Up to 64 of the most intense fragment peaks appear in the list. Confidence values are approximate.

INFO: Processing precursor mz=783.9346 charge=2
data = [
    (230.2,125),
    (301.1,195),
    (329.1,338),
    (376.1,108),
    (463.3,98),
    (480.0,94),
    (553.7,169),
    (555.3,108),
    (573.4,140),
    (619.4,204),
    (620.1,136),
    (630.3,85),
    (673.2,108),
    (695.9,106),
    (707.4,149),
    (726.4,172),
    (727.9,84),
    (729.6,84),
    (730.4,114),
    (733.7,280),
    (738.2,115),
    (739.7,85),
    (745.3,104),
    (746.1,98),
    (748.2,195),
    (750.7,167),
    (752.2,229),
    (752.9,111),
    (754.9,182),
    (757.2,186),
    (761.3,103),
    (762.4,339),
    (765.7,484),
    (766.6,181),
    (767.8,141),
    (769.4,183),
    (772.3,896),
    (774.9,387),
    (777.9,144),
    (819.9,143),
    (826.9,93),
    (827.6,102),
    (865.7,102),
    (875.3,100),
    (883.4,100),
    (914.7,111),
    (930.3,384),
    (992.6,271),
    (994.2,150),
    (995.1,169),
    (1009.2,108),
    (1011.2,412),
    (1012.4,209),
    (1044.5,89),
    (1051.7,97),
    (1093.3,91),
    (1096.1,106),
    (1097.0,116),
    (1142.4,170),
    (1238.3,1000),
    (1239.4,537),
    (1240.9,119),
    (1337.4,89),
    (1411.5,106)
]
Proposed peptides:
1) (tmt)-VPEEQMTFK(tmt) [90%]
PTMs: a TMT 6/10/11-plex tag on the N-terminus and a TMT 6/10/11-plex tag on K9; Theoretical neutral mass: 1565.8529 Da; Precursor error: +1.1 ppm; Precursor neutral mass: 1565.855 Da; Order taken from the database: P2-E3, Q5-T7
Interpreted peaks:
376.1	y1
883.4	y5
1238.3	y8
329.1	b1
555.3	b3
1044.5	b7
738.2	y4-NH3
301.1	a1
774.9	precursor-H2O^2+
1239.4	y8 13C

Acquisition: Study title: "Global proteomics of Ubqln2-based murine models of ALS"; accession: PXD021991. Species in the dataset: Homo sapiens and Mus musculus. Sample conditions: material: hippocampus; tmt channels: Ubqln2 knockout and wild type littermates mixed; method: TMT10-plex SPS-MS3, Orbitrap Fusion; fraction: 5. The digestion used trypsin. Fragment ions were generated by CID. Fragment tolerance: 0.5 m/z.